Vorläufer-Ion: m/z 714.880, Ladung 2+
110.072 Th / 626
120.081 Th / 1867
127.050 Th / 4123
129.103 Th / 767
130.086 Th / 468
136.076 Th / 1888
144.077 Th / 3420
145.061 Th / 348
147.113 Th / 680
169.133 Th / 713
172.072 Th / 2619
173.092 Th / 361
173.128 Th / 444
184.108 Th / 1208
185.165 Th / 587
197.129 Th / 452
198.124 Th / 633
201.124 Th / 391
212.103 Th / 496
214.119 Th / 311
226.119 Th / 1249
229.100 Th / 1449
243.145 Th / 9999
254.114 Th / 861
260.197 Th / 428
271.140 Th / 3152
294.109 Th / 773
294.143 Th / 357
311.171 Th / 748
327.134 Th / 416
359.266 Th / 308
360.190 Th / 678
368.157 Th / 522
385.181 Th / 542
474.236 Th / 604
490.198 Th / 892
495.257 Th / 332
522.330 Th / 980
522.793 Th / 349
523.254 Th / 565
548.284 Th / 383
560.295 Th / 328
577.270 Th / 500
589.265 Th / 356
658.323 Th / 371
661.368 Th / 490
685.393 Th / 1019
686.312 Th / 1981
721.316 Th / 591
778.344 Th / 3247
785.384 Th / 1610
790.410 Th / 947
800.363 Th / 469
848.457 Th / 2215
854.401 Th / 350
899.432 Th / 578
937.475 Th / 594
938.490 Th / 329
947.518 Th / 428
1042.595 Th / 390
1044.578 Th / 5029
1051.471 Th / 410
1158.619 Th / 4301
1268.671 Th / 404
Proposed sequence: (+57.02)-NVNPVYYYVIK (confidence 70%); something unlisted (confidence 30%)
Neutral mass: 1427.745 Da
Peak labels:
- y1, 147.113
- y2, 260.197
- y3, 359.266
- y4, 522.330
- y5, 685.393
- y6, 848.457
- y7, 947.518
- y8, 1044.578
- y8++, 522.793
- y9, 1158.619
- b1, 172.072
- b2, 271.140
- b3, 385.181
- y1-H2O, 129.103
- y1-NH3, 130.086
- b2-NH3, 254.114
- b3-NH3, 368.157
- a1, 144.077
- a2, 243.145
- int. PV-CO, 169.133
- int. NP-CO, 184.108
- int. PV, 197.129
- int. NP, 212.103
- int. VN, 214.119
- int. VNP, 311.171
- int. YY, 327.134
- int. PVY, 360.190
- int. NPVY, 474.236
- int. YYY, 490.198
- int. PVYY, 523.254
- int. VYYY, 589.265
- int. PVYYYV, 785.384
- Imm-Y, 136.076

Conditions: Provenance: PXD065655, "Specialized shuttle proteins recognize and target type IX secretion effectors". Organism: Flavobacterium johnsoniae. Sample conditions: strain: CJ1827 (streptomycin-resistant derivative of ATCC 17061); material: cell lysate; medium: Casitone Yeast Extract (CYE); extract: anti-GFP co-immunoprecipitation after DSSO cross-linking. Digestion protease: trypsin. Spectra were acquired on Q Exactive Plus. The peak lists were processed by MaxQuant, which moves fragments of known charge to their 1+ m/z.